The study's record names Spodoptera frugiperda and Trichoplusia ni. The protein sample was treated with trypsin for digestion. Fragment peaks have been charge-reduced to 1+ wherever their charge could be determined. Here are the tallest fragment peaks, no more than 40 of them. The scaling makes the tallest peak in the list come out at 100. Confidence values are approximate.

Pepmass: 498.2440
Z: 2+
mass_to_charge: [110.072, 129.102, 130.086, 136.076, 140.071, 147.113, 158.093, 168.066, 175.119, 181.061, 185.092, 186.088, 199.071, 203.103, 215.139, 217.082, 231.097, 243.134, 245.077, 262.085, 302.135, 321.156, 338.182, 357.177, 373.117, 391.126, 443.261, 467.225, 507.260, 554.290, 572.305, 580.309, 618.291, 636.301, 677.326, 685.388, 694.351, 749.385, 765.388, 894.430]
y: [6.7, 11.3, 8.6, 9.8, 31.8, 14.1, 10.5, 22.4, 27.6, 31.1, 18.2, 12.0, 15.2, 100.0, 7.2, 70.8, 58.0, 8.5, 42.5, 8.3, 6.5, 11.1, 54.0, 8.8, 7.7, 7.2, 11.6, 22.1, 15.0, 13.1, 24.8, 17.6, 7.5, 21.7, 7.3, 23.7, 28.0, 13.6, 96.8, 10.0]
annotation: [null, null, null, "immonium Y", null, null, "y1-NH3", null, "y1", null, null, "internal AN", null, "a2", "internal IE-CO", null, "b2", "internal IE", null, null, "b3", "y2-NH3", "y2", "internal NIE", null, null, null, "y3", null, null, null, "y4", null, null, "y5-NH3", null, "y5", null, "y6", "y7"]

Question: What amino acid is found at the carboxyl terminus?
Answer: R, that is, arginine.

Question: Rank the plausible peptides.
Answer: TEANIEYR, 99%

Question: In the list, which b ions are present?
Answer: b2 and b3.

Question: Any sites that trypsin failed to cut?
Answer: No missed cleavages.